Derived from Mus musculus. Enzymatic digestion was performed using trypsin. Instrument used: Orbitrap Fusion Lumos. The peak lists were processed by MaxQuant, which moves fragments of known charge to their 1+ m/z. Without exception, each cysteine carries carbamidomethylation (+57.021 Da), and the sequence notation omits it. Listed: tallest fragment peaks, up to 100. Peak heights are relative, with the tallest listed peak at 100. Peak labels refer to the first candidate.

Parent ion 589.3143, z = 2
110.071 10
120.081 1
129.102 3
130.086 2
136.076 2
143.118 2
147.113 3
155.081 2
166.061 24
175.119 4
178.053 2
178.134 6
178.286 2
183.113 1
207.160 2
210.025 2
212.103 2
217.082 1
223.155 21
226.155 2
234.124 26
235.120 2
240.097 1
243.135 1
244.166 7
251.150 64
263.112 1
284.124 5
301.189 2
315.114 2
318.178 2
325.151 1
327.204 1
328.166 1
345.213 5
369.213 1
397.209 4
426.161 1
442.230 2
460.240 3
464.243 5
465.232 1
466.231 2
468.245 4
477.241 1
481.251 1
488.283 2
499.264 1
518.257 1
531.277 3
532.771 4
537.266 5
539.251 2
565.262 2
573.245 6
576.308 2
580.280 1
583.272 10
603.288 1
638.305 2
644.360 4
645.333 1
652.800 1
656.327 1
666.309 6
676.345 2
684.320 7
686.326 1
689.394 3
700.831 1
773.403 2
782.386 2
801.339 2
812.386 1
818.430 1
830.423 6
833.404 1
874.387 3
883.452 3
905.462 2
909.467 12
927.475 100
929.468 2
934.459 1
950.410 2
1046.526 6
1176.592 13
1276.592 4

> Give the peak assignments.
147.113 → y1 +K
244.166 → y2 +P
345.213 → y3 +T
460.240 → y4 +D
531.277 → y5 +A
644.360 → y6 +L
773.403 → y7 +E
830.423 → y8 +G
927.475 → y9 +P
464.243 → y9++
532.771 → y10++ +H
251.150 → b2 +LH
934.459 → b9
129.102 → y1-H2O
130.086 → y1-NH3
226.155 → y2-H2O
327.204 → y3-H2O
442.230 → y4-H2O
909.467 → y9-H2O
1046.526 → y10-H2O
223.155 → a2
155.081 → internal PG
217.082 → internal DT
235.120 → internal HP
243.135 → internal EL
284.124 → internal PGE
397.209 → internal PGEL
468.245 → internal PGELA
583.272 → internal PGELAD
110.071 → Imm-H

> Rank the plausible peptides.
{"LHPGELADTPK": 0.99}

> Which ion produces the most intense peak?
m/z 927.475 represents y9, namely the last 9 residues (PGELADTPK), charge 1+.

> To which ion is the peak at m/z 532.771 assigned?
The ion at m/z 532.771 is y10++, corresponding to the last 10 residues (HPGELADTPK), charge 2+.

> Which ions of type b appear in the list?
b2 and b9.